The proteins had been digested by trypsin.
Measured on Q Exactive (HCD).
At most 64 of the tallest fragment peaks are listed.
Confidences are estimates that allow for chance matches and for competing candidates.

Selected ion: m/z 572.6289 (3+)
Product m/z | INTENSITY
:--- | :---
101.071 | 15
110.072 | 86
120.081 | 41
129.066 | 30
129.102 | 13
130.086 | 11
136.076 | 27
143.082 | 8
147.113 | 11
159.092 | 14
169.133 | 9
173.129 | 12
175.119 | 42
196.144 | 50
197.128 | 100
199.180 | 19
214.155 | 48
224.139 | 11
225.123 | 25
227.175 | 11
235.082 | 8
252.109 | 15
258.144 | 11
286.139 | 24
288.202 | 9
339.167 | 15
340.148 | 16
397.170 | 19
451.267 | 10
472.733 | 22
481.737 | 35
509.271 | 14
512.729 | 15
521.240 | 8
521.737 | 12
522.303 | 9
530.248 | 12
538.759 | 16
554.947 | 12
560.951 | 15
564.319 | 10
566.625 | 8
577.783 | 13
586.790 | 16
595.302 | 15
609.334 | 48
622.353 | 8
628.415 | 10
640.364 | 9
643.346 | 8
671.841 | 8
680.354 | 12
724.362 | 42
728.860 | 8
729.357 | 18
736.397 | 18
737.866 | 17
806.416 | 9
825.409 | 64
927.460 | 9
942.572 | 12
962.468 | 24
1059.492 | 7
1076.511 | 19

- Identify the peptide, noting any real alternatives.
  QIN(+0.98)GLLNHTDSAYIR - high

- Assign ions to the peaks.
  175.12 = y1 +R, 288.20 = y2 +I, 451.27 = y3 +Y, 522.30 = y4 +A, 609.33 = y5 +S, 724.36 = y6 +D, 825.41 = y7 +T, 962.47 = y8 +H, 481.74 = y8^2+, 1076.51 = y9 +N, 538.76 = y9^2+, 595.30 = y10^2+ +L, 680.35 = y12^2+ +GL, 737.87 = y13^2+ +N(+0.98), 640.36 = b6, 472.73 = y8-18^2+, 1059.49 = y9-17, 530.25 = y9-17^2+, 586.79 = y10-17^2+, 671.84 = y12-17^2+, 728.86 = y13-18^2+, 729.36 = y13-17^2+, 224.14 = b2-18, 225.12 = b2-17, 339.17 = b3-18, 340.15 = b3-17, 397.17 = b4-17, 509.27 = b5-18, 622.35 = b6-18, 736.40 = b7-18, 101.07 = a1, 214.16 = a2, 566.63 = precursor-18^3+, 199.18 = internal LL-28, 227.18 = internal LL, 252.11 = internal NH, 286.14 = internal IN(+0.98)G, 110.07 = immonium H, 136.08 = immonium Y

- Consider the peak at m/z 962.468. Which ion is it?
  Ion y8 is the peak at m/z 962.468: the last 8 residues (HTDSAYIR), charge 1+.

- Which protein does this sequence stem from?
  Pre-mRNA-splicing factor 38 (CG1622, Q8MR43), residues 121 to 135 (shared; other genes: 1).